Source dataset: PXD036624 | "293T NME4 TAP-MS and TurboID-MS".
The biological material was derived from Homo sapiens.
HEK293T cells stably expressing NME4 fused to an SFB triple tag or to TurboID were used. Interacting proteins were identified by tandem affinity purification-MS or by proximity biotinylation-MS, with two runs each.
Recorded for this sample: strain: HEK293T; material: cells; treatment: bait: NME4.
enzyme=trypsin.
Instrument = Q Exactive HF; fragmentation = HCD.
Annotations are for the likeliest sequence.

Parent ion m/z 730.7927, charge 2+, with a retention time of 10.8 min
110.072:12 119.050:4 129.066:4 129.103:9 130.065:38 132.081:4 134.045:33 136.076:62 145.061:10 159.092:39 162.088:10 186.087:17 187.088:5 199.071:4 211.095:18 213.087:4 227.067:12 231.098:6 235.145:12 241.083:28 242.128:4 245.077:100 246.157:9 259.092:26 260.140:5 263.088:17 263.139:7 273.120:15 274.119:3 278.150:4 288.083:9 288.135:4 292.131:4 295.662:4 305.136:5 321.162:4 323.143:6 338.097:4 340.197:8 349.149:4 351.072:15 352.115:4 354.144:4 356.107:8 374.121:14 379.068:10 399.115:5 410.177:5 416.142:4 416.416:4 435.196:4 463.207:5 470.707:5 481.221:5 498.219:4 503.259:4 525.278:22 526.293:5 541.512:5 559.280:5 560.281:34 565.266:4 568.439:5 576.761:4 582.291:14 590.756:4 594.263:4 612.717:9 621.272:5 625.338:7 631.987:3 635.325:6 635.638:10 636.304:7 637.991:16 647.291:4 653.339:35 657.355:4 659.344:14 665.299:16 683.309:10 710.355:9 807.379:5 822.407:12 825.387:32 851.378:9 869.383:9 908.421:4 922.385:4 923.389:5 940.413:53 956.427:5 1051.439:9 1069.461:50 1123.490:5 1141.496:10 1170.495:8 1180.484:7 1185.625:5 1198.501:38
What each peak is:
134.045,y(1)
186.087,int(GGA)
245.077,y(2)-H2O
263.088,y(2)
288.083,int(GDD)
340.197,b(3)
374.121,y(3)-H2O
470.707,b(11)++
525.278,b(6)
565.266,b(7)-NH3
582.291,b(7)
590.756,b(13)-H2O++
625.338,a(8)
635.325,b(8)-H2O
636.304,b(8)-NH3
653.339,b(8)
710.355,b(9)
807.379,b(10)-H2O
825.387,b(10)
923.389,b(11)-NH3
940.413,b(11)
1051.439,b(12)-H2O
1069.461,b(12)
1180.484,b(13)-H2O
1198.501,b(13)
Peptide call: [+26.0157]-KGQGGAGAGDDEEED (less likely)